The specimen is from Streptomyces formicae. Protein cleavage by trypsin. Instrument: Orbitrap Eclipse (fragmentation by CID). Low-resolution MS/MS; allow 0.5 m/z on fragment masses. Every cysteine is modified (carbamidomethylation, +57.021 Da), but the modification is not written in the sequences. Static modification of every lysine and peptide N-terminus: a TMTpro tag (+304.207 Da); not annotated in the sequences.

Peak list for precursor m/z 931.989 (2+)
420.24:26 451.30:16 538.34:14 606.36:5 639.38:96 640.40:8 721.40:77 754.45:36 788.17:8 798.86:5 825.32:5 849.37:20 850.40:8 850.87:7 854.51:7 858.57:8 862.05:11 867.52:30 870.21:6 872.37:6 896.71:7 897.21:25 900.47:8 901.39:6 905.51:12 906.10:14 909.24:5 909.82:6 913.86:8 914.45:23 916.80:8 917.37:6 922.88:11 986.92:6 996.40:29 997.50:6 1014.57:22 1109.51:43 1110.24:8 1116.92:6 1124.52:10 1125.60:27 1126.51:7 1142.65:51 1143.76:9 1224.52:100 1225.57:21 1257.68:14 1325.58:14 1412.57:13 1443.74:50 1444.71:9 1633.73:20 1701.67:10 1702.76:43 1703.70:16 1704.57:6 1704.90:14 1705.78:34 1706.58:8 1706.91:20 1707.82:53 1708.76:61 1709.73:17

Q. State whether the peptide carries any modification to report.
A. No reportable modification.

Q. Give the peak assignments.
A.
m/z 451.30: y1 +K
m/z 538.34: y2 +S
m/z 639.38: y3 +T
m/z 754.45: y4 +D
m/z 867.52: y5 +I
m/z 1014.57: y6 +F
m/z 1142.65: y7 +Q
m/z 1257.68: y8 +D
m/z 1443.74: y9 +W
m/z 420.24: b1 +D
m/z 606.36: b2 +W
m/z 721.40: b3 +D
m/z 849.37: b4 +Q
m/z 996.40: b5 +F
m/z 1109.51: b6 +I
m/z 1224.52: b7 +D
m/z 1325.58: b8 +T
m/z 1412.57: b9 +S
m/z 1125.60: y7-NH3
m/z 922.88: precursor-H2O²⁺
m/z 640.40: y3+i
m/z 1126.51: y7-NH3+i
m/z 1143.76: y7+i
m/z 1225.57: b7+i
m/z 1444.71: y9+i

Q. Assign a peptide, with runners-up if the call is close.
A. DWDQFIDTSK
Probability correct: 99%

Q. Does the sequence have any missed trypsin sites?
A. No missed cleavages.

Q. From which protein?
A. N-Acetyl-D-glucosamine ABC transport system, sugar-binding protein (KY5_5558c, A0A291QGC8), residues 128 to 137.